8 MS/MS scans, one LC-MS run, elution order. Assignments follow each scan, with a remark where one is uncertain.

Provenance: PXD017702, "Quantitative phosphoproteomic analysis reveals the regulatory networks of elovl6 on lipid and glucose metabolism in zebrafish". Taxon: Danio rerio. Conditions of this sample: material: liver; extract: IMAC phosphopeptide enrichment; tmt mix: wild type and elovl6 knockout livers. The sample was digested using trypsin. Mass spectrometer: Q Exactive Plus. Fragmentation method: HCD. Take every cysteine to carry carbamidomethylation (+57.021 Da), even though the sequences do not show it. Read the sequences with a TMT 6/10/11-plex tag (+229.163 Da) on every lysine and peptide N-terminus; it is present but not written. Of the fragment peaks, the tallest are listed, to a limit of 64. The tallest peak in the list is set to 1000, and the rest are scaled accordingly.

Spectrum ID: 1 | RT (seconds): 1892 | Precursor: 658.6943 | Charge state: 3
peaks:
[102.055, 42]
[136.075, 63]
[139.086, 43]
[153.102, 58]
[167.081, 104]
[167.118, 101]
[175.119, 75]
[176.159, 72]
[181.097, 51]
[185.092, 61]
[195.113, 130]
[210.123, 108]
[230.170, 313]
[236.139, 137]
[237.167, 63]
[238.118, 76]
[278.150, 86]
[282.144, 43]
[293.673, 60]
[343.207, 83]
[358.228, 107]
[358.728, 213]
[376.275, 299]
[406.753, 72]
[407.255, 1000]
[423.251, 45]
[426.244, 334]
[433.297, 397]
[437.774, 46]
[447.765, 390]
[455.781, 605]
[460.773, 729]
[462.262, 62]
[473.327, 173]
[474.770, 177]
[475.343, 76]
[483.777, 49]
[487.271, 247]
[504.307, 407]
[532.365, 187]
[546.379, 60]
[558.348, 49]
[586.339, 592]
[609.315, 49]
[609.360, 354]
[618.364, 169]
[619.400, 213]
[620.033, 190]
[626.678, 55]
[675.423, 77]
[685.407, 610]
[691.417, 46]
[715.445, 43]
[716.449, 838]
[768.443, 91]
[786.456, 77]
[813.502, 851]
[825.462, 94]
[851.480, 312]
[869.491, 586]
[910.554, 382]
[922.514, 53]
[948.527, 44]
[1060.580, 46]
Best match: QEVVTT[Phospho]PPPPSVGK
P(correct): 95%
Other contenders: QEVVT[Phospho]TPPPPSVGK (confidence 5%)
The peaks do not settle the modification site.
Elemental formula: C80[13C]8H147N18[15N]2O28P | Theoretical neutral mass: 1973.0640 Da | Error: -1.5 ppm | Residues the ladder does not order: none
Fragment matches, taking the likeliest candidate:
y(1)+: 376.275
y(2)+: 433.297
y(3)+: 532.365
y(4)+: 619.400
y(5)+: 716.449
y(5)++: 358.728
y(6)+: 813.502
y(6)++: 407.255
y(7)+: 910.554
y(7)++: 455.781
y(8)++: 504.307
b(1)+: 358.228
b(2)+: 487.271
b(3)+: 586.339
b(4)+: 685.407
b(5)+: 786.456
b(5)-H2O+: 768.443
b(6)-H3PO4+: 869.491
a(3)+: 558.348
int(PS-H2O): 167.081
int(PP-CO): 167.118
int(PS): 185.092
int(PP): 195.113
int(PPS): 282.144
Imm-E: 102.055
cleaved tag: 230.170

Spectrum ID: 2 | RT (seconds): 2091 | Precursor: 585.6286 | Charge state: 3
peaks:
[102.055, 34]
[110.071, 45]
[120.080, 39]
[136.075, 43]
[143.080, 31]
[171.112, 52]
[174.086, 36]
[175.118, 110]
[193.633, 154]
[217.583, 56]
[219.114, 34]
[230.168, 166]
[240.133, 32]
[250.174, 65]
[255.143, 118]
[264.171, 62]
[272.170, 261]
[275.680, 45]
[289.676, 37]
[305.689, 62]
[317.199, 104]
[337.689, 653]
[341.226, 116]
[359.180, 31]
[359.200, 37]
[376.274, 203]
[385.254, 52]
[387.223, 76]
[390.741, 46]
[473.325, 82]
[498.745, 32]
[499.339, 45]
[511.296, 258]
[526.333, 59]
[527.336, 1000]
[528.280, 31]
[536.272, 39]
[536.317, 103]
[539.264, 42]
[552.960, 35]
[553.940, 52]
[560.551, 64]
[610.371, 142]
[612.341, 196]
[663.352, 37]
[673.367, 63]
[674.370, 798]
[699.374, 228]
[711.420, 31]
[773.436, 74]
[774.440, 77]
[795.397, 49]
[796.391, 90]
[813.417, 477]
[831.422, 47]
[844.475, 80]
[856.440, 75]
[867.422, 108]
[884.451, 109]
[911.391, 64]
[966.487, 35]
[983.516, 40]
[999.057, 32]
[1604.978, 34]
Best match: SPLM[Oxidation]VANSTGS[Phospho]LPR
P(correct): 95%
Elemental formula: C68[13C]4H125N19[15N]O26PS | Theoretical neutral mass: 1753.8637 Da | Error: +0.2 ppm | Residues the ladder does not order: P2-L3, N7-S11
Fragment matches:
y(1)+: 175.118
y(2)+: 272.170
y(3)+: 385.254
y(8)+: 911.391
b(1)+: 317.199
b(3)+: 527.336
b(4)+: 674.370
b(5)+: 773.436
b(6)+: 844.475
y(2)-NH3+: 255.143
y(5)-H3PO4+: 511.296
y(6)-H3PO4+: 612.341
y(7)-H3PO4+: 699.374
y(8)-H3PO4+: 813.417
y(9)-H3PO4+: 884.451
y(10)-H3PO4+: 983.516
b(4)-CH4SO+: 610.371
a(3)+: 499.339
int(VA): 171.112
int(PLM[Oxidation]VA): 528.280
cleaved tag: 230.168

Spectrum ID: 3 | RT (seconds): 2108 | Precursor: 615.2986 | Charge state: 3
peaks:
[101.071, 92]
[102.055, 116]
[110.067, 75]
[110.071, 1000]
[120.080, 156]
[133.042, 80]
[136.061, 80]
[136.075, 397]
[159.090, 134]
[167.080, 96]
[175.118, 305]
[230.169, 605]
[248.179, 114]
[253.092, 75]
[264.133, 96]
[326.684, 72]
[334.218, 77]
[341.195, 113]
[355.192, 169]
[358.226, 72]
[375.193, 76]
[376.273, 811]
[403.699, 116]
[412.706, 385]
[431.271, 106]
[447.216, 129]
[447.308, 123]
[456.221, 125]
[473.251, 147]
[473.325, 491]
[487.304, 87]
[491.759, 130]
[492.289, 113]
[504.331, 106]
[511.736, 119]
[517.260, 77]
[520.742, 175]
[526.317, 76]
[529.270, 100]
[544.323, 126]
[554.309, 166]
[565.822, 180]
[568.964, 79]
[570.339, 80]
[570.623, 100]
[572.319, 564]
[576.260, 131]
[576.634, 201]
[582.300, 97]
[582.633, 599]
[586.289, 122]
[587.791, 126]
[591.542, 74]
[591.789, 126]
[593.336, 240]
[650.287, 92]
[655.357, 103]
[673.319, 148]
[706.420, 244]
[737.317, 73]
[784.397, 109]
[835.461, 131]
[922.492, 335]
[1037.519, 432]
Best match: S[Phospho]SSVHDSELTFGLR
P(correct): 45%
Other contenders: SS[Phospho]SVHDSELTFGLR (confidence 30%); SSS[Phospho]VHDSELTFGLR (confidence 25%)
The peaks do not settle the modification site.
Fragment matches, taking the likeliest candidate:
y(1)+: 175.118
y(4)+: 492.289
y(5)+: 593.336
y(6)+: 706.420
y(7)+: 835.461
y(8)+: 922.492
y(9)+: 1037.519
y(10)++: 587.791
b(3)-H3PO4+: 473.251
b(4)-H3PO4+: 572.319
b(5)-H3PO4++: 355.192
b(6)-H3PO4++: 412.706
b(7)-H3PO4++: 456.221
b(8)-H3PO4++: 520.742
precursor-H3PO4+++: 582.633
int(HD): 253.092
Imm-E: 102.055
Imm-H: 110.071
Imm-F: 120.080
cleaved tag: 230.169

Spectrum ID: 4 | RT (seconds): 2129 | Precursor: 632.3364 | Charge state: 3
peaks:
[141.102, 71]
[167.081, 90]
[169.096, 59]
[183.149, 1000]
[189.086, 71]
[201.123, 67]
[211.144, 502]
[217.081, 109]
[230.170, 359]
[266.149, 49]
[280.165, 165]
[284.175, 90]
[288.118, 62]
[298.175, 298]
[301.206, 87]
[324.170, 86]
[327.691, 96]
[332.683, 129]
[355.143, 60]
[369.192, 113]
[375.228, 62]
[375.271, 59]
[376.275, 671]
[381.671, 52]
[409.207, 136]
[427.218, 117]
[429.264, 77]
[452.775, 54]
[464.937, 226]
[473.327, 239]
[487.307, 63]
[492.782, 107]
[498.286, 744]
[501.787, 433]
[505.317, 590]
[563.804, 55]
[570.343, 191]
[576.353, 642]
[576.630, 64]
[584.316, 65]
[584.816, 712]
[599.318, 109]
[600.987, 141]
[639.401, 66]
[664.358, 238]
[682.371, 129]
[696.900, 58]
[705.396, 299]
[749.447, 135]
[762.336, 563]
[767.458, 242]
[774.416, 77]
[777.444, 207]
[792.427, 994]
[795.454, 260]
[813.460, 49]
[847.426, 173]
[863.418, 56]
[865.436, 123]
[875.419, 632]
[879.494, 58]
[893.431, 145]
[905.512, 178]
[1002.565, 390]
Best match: AQS[Phospho]PSIPLSEAEK
P(correct): 99%
Elemental formula: C74[13C]8H138N17[15N]2O29P | Theoretical neutral mass: 1893.9855 Da | Error: +1.0 ppm | Residues the ladder does not order: S3-I6
Fragment matches:
y(1)+: 376.275
y(2)+: 505.317
y(3)+: 576.353
y(4)+: 705.396
y(5)+: 792.427
y(6)+: 905.512
y(7)+: 1002.565
y(7)++: 501.787
b(1)+: 301.206
b(2)+: 429.264
b(6)+: 893.431
y(2)-H2O+: 487.307
y(3)-NH3++: 280.165
y(5)-H2O+: 774.416
y(7)-H2O++: 492.782
b(3)-H3PO4+: 498.286
b(5)-H3PO4+: 682.371
b(5)-H2O+: 762.336
b(6)-H3PO4+: 795.454
b(6)-H2O+: 875.419
a(6)+: 865.436
int(IP-CO): 183.149
int(SE-CO): 189.086
int(SI): 201.123
int(IP): 211.144
int(SE): 217.081
int(SEA): 288.118
int(PSI): 298.175
int(PLSE): 427.218
cleaved tag: 230.170

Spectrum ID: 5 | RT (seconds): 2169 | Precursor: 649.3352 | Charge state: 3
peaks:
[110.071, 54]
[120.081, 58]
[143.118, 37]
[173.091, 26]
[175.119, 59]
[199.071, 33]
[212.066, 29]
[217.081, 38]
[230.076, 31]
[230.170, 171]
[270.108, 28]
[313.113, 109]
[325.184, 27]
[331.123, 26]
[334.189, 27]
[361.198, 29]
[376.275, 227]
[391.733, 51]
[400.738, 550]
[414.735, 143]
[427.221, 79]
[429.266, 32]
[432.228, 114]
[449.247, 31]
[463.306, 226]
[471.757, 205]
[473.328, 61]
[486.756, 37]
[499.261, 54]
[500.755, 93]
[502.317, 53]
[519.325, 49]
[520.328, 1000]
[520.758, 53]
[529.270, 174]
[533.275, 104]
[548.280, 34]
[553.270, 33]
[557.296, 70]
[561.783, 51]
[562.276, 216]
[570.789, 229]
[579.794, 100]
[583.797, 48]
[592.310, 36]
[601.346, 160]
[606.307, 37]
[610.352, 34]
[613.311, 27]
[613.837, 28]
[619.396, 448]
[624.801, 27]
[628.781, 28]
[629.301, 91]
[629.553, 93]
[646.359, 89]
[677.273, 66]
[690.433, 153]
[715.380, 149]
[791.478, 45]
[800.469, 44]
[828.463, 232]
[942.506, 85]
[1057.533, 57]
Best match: SDTLS[Phospho]LNDTAVGSK
P(correct): 99%
Elemental formula: C73[13C]8H139N18[15N]2O32P | Theoretical neutral mass: 1944.9811 Da | Error: +1.4 ppm | Residues the ladder does not order: S1-D2, S5-D8
Fragment matches:
y(1)+: 376.275
y(2)+: 463.306
y(3)+: 520.328
y(4)+: 619.396
y(5)+: 690.433
y(6)+: 791.478
b(2)+: 432.228
b(3)+: 533.275
b(4)+: 646.359
y(3)-H2O+: 502.317
b(5)-H3PO4+: 715.380
b(6)-H3PO4+: 828.463
b(7)-H3PO4+: 942.506
b(8)-H3PO4+: 1057.533
int(TA): 173.091
int(DT-H2O): 199.071
int(DT): 217.081
int(ND): 230.076
int(NDT-H2O): 313.113
int(NDT): 331.123
cleaved tag: 230.170

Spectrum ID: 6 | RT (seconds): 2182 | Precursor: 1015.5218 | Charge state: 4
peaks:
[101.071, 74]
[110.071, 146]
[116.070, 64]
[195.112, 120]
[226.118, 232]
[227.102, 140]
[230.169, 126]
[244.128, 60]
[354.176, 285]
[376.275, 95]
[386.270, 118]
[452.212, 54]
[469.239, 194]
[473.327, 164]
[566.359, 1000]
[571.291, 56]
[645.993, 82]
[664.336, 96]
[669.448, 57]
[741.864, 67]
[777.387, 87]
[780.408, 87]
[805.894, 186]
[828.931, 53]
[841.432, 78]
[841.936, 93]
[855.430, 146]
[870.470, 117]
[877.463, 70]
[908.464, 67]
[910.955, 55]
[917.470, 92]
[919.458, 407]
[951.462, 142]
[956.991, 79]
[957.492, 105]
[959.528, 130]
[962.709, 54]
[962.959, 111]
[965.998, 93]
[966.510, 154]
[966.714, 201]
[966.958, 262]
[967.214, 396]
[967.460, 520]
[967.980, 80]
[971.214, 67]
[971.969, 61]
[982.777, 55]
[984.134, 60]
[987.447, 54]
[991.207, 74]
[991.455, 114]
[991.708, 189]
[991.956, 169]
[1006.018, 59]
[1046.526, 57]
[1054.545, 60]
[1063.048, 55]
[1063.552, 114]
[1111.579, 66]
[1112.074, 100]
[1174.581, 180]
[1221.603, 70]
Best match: RPT[Phospho]PPPSPNTQAGVQPPPPPPPIAHPVFSHNAPQQP
P(correct): 75%
Other contenders: RPTPPPS[Phospho]PNTQAGVQPPPPPPPIAHPVFSHNAPQQP (confidence 10%)
The peaks do not settle the modification site.
Fragment matches, taking the likeliest candidate:
y(1)+: 116.070
y(2)+: 244.128
y(4)+: 469.239
y(11)+: 1221.603
y(17)++: 917.470
y(18)++: 965.998
y(20)++: 1063.048
y(21)++: 1111.579
b(1)+: 386.270
b(3)+: 664.336
b(11)++: 741.864
b(12)++: 777.387
b(13)++: 805.894
b(14)++: 855.430
b(15)++: 919.458
b(16)++: 967.980
y(2)-H2O+: 226.118
y(2)-NH3+: 227.102
y(3)-H2O+: 354.176
y(4)-NH3+: 452.212
y(17)-H2O++: 908.464
y(18)-H2O++: 956.991
y(18)-NH3++: 957.492
y(19)-NH3++: 1006.018
y(20)-NH3++: 1054.545
b(3)-H3PO4+: 566.359
b(15)-H3PO4++: 870.470
int(PP): 195.112
Imm-Q: 101.071
Imm-H: 110.071
cleaved tag: 230.169
y(20)++ isotope: 1063.552
y(21)++ isotope: 1112.074

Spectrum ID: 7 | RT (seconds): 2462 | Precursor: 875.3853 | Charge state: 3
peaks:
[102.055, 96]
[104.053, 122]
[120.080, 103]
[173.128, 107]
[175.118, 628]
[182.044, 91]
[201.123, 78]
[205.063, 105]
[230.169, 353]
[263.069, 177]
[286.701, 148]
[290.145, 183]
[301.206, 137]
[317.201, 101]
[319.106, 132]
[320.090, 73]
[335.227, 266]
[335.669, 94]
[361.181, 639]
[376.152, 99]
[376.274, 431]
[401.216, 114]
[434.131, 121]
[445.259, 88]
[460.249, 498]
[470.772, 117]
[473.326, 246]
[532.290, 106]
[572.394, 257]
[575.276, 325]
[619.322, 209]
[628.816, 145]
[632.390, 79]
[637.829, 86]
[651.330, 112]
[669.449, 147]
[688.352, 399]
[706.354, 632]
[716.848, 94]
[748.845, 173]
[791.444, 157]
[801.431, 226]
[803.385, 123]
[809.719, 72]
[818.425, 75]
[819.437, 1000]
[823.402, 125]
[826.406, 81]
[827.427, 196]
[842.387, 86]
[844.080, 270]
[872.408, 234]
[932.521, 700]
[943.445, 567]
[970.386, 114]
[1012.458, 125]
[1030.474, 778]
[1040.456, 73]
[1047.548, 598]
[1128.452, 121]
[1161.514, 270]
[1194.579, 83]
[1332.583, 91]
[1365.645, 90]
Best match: SQSSSLLDM[Oxidation]GNMSAS[Phospho]DLDVADR
P(correct): 99%
Elemental formula: C98[13C]4H172N28[15N]O45PS2 | Theoretical neutral mass: 2623.1346 Da | Error: -0.2 ppm | Residues the ladder does not order: G10-N11, S13-A14, D16-L17
Fragment matches:
y(1)+: 175.118
y(2)+: 290.145
y(3)+: 361.181
y(4)+: 460.249
y(5)+: 575.276
y(7)+: 803.385
y(8)+: 970.386
y(10)+: 1128.452
b(1)+: 317.201
b(2)+: 445.259
b(3)+: 532.290
b(4)+: 619.322
b(5)+: 706.354
b(6)+: 819.437
b(7)+: 932.521
b(8)+: 1047.548
b(9)+: 1194.579
b(11)+: 1365.645
y(8)-H3PO4+: 872.408
y(9)-H3PO4+: 943.445
y(10)-H3PO4+: 1030.474
y(11)-H3PO4+: 1161.514
y(13)-H3PO4+: 1332.583
b(6)-H2O+: 801.431
a(6)+: 791.444
int(SL-CO): 173.128
int(SL): 201.123
int(M[Oxidation]G): 205.063
int(DM[Oxidation]): 263.069
int(M[Oxidation]GN): 319.106
int(DM[Oxidation]G): 320.090
int(LDM[Oxidation]): 376.152
int(DM[Oxidation]GN): 434.131
Imm-M: 104.053
cleaved tag: 230.169

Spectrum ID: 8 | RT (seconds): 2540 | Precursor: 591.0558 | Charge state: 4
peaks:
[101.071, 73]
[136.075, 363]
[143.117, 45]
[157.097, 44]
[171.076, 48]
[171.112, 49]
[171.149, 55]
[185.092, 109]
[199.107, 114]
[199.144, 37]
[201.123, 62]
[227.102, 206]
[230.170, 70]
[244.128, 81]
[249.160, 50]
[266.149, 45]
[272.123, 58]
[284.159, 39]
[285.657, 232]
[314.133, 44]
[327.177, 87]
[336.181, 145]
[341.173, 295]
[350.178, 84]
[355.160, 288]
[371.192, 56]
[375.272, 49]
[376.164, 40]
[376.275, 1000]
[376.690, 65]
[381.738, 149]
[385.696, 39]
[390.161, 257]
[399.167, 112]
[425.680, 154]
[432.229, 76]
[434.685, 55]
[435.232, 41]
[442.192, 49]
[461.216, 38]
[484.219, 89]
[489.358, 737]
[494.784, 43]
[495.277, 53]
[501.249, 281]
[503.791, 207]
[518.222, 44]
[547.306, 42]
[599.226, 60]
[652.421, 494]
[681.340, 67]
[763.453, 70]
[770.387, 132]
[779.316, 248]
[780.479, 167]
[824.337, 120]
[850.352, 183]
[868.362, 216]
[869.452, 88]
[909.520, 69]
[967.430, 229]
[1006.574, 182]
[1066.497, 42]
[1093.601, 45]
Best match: SDS[Phospho]PTAVVTTSPEQYIK
P(correct): 98%
Elemental formula: C95[13C]8H168N21[15N]2O37P | Theoretical neutral mass: 2360.1918 Da | Error: +1.0 ppm | Residues the ladder does not order: S1-D2, P4-A6
Fragment matches:
y(1)+: 376.275
y(2)+: 489.358
y(3)+: 652.421
y(4)+: 780.479
y(5)+: 909.520
y(6)+: 1006.574
y(6)++: 503.791
y(7)+: 1093.601
y(7)++: 547.306
b(2)+: 432.229
b(3)+: 599.226
b(6)+: 868.362
b(7)+: 967.430
b(8)+: 1066.497
y(4)-NH3+: 763.453
y(6)-H2O++: 494.784
y(6)-NH3++: 495.277
b(3)-H3PO4+: 501.249
b(5)-H2O+: 779.316
b(6)-H3PO4+: 770.387
b(6)-H2O+: 850.352
b(7)-H3PO4+: 869.452
int(AV-CO): 143.117
int(SP-CO): 157.097
int(AV): 171.112
int(VV-CO): 171.149
int(SP): 185.092
int(PT): 199.107
int(VV): 199.144
int(VT): 201.123
int(PE): 227.102
int(SPE): 314.133
int(PEQ): 355.160
int(SPEQ): 442.192
int(PEQY): 518.222
Imm-Q: 101.071
Imm-Y: 136.075
cleaved tag: 230.170